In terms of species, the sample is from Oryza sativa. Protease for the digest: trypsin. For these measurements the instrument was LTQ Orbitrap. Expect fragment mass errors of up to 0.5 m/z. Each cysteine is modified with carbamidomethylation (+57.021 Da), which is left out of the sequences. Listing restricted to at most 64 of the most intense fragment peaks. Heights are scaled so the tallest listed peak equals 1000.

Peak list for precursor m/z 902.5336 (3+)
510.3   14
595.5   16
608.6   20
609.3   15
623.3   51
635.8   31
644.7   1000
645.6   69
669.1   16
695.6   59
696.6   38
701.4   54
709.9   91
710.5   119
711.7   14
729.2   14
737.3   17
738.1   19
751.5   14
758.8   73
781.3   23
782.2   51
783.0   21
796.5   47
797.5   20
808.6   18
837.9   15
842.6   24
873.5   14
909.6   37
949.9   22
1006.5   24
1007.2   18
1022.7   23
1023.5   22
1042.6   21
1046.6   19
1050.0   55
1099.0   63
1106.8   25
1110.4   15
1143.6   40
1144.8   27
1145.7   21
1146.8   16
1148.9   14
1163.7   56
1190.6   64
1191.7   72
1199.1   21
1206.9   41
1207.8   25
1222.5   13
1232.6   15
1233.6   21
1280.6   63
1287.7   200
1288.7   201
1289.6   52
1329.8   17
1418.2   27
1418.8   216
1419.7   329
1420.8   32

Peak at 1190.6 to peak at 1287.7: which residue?
The match is proline (P): gap 97.1, residue mass 97.1.

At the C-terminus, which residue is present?
Lysine (K)

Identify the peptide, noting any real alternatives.
1) VPITVIKPIALSGEPPALTLSNLSFK: 99%

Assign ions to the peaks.
623.3 is b(6), 709.9 is b(14)^2+, 842.6 is b(17)^2+, 909.6 is y(8), 1022.7 is y(9), 1106.8 is b(22)^2+, 1190.6 is y(11), 1206.9 is b(24)^2+, 1287.7 is y(12), 1288.7 is y(12) isotope, 1418.8 is b(14)

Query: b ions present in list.
b6, b14, b17, b22 and b24.

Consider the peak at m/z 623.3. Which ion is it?
m/z 623.3 is assigned as b(6), that is, the first 6 residues (VPITVI), charge 1+.

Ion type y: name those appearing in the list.
y8, y9, y11 and y12.